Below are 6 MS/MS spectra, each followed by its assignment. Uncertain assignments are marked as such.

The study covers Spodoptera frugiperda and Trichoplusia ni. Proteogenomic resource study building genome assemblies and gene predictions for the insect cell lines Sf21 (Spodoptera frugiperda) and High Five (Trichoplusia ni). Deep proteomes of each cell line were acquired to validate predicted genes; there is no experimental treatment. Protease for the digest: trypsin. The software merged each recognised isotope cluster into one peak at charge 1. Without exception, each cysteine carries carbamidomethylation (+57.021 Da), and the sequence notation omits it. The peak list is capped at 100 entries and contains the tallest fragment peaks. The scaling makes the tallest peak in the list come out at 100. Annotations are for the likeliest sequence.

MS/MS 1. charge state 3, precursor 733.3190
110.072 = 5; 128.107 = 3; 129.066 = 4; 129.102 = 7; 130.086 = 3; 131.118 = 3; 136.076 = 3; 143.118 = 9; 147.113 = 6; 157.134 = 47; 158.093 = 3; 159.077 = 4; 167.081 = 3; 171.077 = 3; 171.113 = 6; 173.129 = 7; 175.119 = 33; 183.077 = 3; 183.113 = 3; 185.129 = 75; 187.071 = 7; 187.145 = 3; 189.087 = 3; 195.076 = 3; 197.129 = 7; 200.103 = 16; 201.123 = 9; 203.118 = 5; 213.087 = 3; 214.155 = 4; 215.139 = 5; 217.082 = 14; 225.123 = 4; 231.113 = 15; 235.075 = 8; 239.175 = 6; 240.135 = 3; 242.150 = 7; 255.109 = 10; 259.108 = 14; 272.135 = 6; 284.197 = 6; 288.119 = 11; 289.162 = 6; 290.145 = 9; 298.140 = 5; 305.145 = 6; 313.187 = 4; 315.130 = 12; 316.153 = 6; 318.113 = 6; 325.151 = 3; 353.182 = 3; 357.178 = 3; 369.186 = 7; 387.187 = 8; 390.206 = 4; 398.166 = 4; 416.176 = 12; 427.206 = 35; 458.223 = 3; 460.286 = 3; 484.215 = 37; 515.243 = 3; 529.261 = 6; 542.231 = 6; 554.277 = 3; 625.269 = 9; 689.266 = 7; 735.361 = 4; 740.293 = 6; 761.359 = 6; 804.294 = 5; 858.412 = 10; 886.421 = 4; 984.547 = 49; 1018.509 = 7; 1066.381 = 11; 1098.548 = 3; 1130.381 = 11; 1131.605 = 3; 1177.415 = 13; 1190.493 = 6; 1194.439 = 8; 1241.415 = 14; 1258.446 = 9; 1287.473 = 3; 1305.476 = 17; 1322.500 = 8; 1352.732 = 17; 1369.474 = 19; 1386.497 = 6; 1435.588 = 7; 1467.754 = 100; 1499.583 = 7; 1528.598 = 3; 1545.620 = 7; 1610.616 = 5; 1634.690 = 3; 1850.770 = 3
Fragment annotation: Imm-H = 110.072; a(2) = 157.134; y(1)-17 = 158.093; y(1) = 175.119; b(2) = 185.129; y(2)-18 = 272.135; b(3) = 284.197; internal-TDA = 288.119; y(2) = 290.145; internal-VTD-18 = 298.140; internal-AQL = 313.187; internal-DAQ = 315.130; internal-VTD = 316.153; internal-AVTD = 387.187; internal-TDAQ = 416.176; y(3) = 427.206; y(4) = 542.231; y(5)-64 = 625.269; y(5) = 689.266; y(6)-64 = 740.293; y(6) = 804.294; y(9)-64 = 1066.381; y(9) = 1130.381; y(10)-64 = 1194.439; y(10)-17 = 1241.415; y(10) = 1258.446; y(11)-64 = 1322.500; y(11)-17 = 1369.474; y(11) = 1386.497; y(12)-64 = 1435.588; y(12) = 1499.583; y(13)-17 = 1610.616; y(14)-64 = 1634.690
Proposed sequence: IAVTDAQLQQNN[-17.0265]DDM[+15.9949]DHDR, 35%; alternatively IAVTDAQLQQN[-17.0265]NDDM[+15.9949]DHDR, 35%; alternatively IAVTDAQLQQ[-17.0265]NNDDM[+15.9949]DHDR, 5%
Measured neutral mass: 2196.935 Da

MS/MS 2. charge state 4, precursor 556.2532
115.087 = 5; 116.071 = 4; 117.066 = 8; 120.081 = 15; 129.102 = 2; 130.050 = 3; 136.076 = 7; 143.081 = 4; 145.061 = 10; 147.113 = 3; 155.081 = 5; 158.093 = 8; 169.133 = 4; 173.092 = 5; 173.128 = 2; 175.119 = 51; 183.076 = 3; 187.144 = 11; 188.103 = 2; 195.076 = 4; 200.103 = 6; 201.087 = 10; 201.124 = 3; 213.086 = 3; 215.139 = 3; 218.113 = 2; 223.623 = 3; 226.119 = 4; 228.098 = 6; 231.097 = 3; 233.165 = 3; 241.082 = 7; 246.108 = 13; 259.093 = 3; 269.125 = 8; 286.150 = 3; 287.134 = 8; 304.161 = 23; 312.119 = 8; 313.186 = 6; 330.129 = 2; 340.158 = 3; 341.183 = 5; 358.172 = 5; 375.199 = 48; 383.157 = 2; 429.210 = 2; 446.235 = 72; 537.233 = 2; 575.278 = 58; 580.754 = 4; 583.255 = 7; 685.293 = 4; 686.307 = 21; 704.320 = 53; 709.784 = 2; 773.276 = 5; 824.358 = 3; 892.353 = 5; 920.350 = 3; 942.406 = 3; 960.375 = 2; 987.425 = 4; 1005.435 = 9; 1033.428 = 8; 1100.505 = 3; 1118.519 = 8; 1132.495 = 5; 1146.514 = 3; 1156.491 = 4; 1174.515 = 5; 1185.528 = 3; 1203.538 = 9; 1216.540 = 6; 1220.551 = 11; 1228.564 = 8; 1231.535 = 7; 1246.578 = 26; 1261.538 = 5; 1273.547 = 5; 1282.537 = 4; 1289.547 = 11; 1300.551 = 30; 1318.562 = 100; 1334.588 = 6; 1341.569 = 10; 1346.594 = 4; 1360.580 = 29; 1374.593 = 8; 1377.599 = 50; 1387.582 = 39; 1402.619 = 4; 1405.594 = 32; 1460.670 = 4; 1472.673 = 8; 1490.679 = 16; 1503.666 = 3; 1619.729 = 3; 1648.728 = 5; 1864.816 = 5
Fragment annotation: internal-AA-28 = 115.087; a(2) = 117.066; Imm-F = 120.081; internal-AA = 143.081; b(2) = 145.061; y(1)-17 = 158.093; internal-EA-28 = 173.092; internal-SI-28 = 173.128; y(1) = 175.119; internal-EA-18 = 183.076; internal-TI-28 = 187.144; y(3)(2+) = 188.103; internal-EA = 201.087; internal-SI = 201.124; internal-TI = 215.139; a(3) = 218.113; y(4)(2+) = 223.623; b(3)-18 = 228.098; internal-EE-28 = 231.097; internal-EE-18 = 241.082; b(3) = 246.108; internal-EE = 259.093; y(2)-18 = 286.150; y(2)-17 = 287.134; y(2) = 304.161; internal-EEA-18 = 312.119; internal-EEA = 330.129; b(4)-18 = 341.183; y(3)-17 = 358.172; y(3) = 375.199; y(4)-17 = 429.210; y(4) = 446.235; y(5) = 575.278; y(6)-18 = 686.307; y(6) = 704.320; b(7) = 773.276; a(8) = 892.353; b(8) = 920.350; a(9) = 1005.435; b(9) = 1033.428; a(10) = 1118.519; b(10) = 1146.514; b(11)-18 = 1185.528; b(11) = 1203.538; b(12)-18 = 1300.551; b(12) = 1318.562; a(13) = 1377.599; b(13)-18 = 1387.582; b(13) = 1405.594
Proposed sequence: SGTIFDNFLIGDSIEEAAER with a calcium ion in place of two protons (+37.947 Da); the site is not settled, 90%
Organism: Spodoptera frugiperda | Measured neutral mass: 2220.984 Da

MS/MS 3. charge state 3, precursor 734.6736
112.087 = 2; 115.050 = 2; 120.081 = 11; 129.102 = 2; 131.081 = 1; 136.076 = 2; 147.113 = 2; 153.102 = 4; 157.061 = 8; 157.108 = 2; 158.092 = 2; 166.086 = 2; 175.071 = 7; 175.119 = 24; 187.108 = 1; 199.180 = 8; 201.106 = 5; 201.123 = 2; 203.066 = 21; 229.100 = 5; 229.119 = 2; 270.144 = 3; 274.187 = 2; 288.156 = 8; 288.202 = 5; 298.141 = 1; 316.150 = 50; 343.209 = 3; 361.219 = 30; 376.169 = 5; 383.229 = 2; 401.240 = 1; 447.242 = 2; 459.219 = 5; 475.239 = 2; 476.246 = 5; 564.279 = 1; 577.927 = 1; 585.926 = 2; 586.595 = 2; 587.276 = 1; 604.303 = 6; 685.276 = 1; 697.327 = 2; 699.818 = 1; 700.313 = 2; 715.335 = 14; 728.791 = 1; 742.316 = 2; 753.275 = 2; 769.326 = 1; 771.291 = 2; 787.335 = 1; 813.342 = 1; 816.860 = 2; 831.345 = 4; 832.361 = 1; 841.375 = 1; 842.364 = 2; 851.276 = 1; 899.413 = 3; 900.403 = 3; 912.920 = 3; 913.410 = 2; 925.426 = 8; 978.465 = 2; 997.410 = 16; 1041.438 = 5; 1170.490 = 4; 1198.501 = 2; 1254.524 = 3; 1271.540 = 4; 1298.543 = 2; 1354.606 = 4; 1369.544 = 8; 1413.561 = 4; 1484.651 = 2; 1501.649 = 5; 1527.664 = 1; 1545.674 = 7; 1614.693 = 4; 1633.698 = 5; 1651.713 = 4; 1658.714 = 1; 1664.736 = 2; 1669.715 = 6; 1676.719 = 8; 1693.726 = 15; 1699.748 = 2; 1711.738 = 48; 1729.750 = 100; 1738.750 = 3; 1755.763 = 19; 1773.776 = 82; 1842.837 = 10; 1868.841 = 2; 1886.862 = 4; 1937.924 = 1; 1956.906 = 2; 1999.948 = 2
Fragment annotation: Imm-R-17 = 112.087; Imm-F = 120.081; y(1)-18 = 157.108; y(1)-17 = 158.092; a(2) = 175.071; y(1) = 175.119; internal-SV = 187.108; internal-PM-28 = 201.106; internal-VT = 201.123; b(2) = 203.066; internal-PM = 229.100; internal-DL = 229.119; y(2) = 274.187; a(3) = 288.156; b(3)-18 = 298.141; b(3) = 316.150; y(3)-18 = 343.209; y(3) = 361.219; internal-PMF = 376.169; y(4)-17 = 459.219; internal-PMFV = 475.239; y(4) = 476.246; y(5)-17 = 587.276; y(5) = 604.303; y(12)(2+) = 699.818; y(6) = 771.291; y(10) = 1198.501; y(13)-18 = 1527.664; y(13) = 1545.674; y(14)-18 = 1658.714; y(14) = 1676.719; y(15)-18 = 1755.763; y(15) = 1773.776; y(16)-18 = 1868.841; y(16) = 1886.862; y(17) = 1999.948
Proposed sequence: SDLIPMFVTLAQDEQDSVR plus a calcium ion in place of two protons (+37.947 Da), site not determined, 90%
Measured neutral mass: 2200.999 Da

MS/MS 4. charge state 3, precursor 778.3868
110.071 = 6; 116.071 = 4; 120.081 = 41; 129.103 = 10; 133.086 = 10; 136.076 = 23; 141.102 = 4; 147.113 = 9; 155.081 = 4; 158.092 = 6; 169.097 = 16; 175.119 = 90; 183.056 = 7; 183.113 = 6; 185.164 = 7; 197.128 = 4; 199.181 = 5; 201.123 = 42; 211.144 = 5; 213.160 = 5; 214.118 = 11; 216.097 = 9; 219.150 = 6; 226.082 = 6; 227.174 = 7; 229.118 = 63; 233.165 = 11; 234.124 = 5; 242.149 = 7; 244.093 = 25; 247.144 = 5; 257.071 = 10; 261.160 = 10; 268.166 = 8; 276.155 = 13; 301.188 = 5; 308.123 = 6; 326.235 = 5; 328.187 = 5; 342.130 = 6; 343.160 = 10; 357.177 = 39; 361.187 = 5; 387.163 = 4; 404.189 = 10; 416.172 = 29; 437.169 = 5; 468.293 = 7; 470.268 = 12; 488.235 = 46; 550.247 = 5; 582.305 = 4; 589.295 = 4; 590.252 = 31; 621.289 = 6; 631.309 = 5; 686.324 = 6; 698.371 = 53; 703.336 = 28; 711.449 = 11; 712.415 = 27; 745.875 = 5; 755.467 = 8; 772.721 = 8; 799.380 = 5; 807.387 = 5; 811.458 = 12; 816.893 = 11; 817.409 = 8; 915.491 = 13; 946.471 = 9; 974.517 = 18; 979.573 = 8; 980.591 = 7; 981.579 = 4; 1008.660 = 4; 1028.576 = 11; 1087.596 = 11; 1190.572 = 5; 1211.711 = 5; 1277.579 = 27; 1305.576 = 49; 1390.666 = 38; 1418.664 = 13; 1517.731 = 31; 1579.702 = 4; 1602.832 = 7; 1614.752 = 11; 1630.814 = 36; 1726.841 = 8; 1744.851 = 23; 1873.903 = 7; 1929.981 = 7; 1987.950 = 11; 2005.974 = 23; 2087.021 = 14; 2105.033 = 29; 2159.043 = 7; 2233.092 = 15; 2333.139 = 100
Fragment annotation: Imm-F = 120.081; internal-AP-28 = 141.102; y(1)-17 = 158.092; internal-AP = 169.097; y(1) = 175.119; internal-LV-28 = 185.164; internal-LL-28 = 199.181; a(2) = 201.123; internal-LV = 213.160; internal-VN = 214.118; internal-EN-28 = 216.097; internal-EN-18 = 226.082; internal-LL = 227.174; b(2) = 229.118; internal-FI-28 = 233.165; internal-EN = 244.093; internal-FI = 261.160; b(3) = 328.187; internal-EVN = 343.160; internal-VNF = 361.187; y(3)-17 = 387.163; y(3) = 404.189; b(5) = 589.295; y(5) = 590.252; y(6) = 703.336; y(15)-18(2+) = 807.387; y(8) = 915.491; y(17)(2+) = 946.471; y(9) = 1028.576; a(12) = 1277.579; b(12) = 1305.576; a(13) = 1390.666; b(13) = 1418.664; b(14) = 1517.731; y(15)-17 = 1614.752; b(15) = 1630.814; y(16) = 1744.851; y(17)-18 = 1873.903; y(18)-18 = 1987.950; y(18) = 2005.974; y(19)-18 = 2087.021; y(19) = 2105.033; b(20) = 2159.043; precursor = 2333.139
Proposed sequence: VEVNFINGAPPELVLLGENDR and a calcium ion in place of two protons (+37.947 Da), position not fixed by the fragments, 90%
Organism: Spodoptera frugiperda | Measured neutral mass: 2332.139 Da

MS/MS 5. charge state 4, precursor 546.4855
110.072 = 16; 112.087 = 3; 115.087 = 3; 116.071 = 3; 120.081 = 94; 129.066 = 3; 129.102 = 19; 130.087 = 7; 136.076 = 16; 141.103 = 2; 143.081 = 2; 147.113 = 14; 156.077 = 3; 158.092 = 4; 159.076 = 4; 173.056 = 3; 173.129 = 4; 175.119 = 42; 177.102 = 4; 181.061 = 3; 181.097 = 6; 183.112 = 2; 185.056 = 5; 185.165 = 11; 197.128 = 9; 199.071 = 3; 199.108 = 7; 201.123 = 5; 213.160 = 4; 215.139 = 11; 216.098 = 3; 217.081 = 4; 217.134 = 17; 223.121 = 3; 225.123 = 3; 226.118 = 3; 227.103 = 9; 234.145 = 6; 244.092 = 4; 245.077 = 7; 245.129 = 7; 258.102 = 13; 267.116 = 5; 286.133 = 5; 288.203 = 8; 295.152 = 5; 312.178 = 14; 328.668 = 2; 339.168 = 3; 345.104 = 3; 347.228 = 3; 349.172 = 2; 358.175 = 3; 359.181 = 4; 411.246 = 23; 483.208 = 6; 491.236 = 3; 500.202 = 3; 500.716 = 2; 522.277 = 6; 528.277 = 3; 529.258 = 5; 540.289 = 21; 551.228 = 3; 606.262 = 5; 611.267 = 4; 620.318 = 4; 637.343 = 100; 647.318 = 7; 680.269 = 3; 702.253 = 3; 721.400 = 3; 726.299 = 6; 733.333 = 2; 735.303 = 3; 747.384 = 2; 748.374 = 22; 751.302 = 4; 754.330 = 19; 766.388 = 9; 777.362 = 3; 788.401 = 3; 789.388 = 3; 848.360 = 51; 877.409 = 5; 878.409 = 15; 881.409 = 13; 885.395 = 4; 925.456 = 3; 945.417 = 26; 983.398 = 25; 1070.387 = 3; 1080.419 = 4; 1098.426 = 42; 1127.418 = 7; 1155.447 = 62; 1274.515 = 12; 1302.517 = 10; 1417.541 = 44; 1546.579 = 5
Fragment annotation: nothing assigned
Proposed sequence: none found
Measured neutral mass: 2181.913 Da

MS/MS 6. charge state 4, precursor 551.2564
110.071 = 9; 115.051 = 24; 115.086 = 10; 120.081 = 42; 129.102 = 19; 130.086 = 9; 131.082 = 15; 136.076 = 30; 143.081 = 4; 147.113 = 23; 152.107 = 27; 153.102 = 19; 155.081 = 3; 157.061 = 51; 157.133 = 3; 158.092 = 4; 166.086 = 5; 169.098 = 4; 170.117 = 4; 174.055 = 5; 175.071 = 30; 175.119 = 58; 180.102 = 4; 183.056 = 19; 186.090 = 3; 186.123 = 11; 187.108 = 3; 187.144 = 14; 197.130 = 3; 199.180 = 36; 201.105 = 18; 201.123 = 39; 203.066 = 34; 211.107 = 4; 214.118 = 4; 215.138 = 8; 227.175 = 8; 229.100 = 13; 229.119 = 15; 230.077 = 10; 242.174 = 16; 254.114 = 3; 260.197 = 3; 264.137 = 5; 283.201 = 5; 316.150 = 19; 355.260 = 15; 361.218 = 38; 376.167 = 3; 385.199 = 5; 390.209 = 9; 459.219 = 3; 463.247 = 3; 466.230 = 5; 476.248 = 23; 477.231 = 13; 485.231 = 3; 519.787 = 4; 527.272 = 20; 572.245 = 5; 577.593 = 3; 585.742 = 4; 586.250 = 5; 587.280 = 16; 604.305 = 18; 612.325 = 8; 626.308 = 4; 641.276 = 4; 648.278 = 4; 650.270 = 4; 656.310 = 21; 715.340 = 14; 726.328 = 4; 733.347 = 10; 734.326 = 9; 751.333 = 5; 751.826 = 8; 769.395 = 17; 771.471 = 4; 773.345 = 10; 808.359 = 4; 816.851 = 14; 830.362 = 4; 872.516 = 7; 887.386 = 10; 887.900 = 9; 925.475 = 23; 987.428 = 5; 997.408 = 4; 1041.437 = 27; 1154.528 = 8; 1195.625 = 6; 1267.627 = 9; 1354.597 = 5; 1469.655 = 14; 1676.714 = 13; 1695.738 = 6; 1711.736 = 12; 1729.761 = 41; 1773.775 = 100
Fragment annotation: Imm-F = 120.081; y(1)-17 = 158.092; a(2) = 175.071; y(1) = 175.119; b(2) = 203.066; b(3) = 316.150; y(3) = 361.218; internal-PMF = 376.167; y(4)-17 = 459.219; y(4) = 476.248; y(5)-17 = 587.280; y(5) = 604.305; y(11)-18(2+) = 641.276; y(11)(2+) = 650.270; y(6)-18 = 715.340; y(6) = 733.347; y(13)(2+) = 773.345; y(14)-17(2+) = 830.362; y(15)(2+) = 887.386; b(13) = 1469.655; y(14) = 1676.714; y(15) = 1773.775
Proposed sequence: SDLIPMFVTLAQDEQDSVR with a calcium ion in place of two protons (+37.947 Da); the site is not settled, 90%
Measured neutral mass: 2200.996 Da